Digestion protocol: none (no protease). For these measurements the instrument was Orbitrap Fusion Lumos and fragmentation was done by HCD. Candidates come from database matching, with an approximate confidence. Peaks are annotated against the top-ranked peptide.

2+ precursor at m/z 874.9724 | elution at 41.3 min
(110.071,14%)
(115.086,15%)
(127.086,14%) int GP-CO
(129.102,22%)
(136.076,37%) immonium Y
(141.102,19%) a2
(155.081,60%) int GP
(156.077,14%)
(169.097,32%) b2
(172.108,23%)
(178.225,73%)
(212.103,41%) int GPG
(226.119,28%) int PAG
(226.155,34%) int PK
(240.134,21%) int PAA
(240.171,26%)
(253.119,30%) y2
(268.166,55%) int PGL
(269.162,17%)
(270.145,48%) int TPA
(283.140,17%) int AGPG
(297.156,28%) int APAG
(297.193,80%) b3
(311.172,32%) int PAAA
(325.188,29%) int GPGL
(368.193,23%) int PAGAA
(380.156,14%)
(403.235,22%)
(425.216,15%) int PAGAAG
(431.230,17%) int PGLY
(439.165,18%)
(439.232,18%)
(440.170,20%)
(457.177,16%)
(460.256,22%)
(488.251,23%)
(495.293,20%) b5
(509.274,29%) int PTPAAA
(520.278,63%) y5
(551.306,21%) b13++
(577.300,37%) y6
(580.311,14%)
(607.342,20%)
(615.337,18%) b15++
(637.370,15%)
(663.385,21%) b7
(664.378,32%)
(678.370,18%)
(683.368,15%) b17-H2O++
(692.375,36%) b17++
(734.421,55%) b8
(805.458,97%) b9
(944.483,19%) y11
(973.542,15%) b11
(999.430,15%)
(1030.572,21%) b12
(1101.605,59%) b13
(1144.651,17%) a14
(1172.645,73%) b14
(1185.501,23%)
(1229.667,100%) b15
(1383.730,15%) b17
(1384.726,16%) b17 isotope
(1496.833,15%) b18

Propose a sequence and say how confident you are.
{"APKPTPAAAPAGAAGPGLYA": "firm, 99%"}

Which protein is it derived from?
Predicted protein (LOC123448379, F2CUF1, Hordeum vulgare), residues 3 to 22.

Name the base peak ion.
Identity of m/z 1229.667: b15 - the first 15 residues (APKPTPAAAPAGAAG), charge 1+.